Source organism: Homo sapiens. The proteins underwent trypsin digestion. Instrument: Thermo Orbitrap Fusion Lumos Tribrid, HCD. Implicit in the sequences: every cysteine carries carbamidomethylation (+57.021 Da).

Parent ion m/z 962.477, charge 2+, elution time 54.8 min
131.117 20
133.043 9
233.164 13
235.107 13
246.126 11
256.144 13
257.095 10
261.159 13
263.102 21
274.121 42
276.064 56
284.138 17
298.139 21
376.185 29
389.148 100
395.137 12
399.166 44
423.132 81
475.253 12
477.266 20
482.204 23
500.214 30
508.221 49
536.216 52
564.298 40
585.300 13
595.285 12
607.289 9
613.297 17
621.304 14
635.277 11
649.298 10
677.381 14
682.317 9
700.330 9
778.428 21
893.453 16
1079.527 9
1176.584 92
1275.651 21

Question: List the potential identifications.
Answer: LCDFIVPWDTLSTTQK
Confidence: confident, 99%

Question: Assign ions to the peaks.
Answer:
imm. C(cam): 133.043
internal-FI-CO: 233.164
internal-DF-CO: 235.107
a2: 246.126
internal-PW-CO: 256.144
internal-FI: 261.159
internal-DF: 263.102
b2: 274.121
internal-CD: 276.064
internal-PW: 284.138
internal-DFI: 376.185
b3: 389.148
internal-PWD: 399.166
internal-CDF: 423.132
internal-DFIV: 475.253
y4: 477.266
internal-PWDT: 500.214
a4: 508.221
b4: 536.216
y5: 564.298
internal-PWDTL: 613.297
a5: 621.304
b5: 649.298
y6: 677.381
internal-PWDTLS: 700.330
y7: 778.428
y8: 893.453
y9: 1079.527
y10: 1176.584
y11: 1275.651

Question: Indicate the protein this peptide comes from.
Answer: Metalloproteinase inhibitor 2 (TIMP2, P16035), residues 126 to 141.

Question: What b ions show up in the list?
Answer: b2, b3, b4 and b5.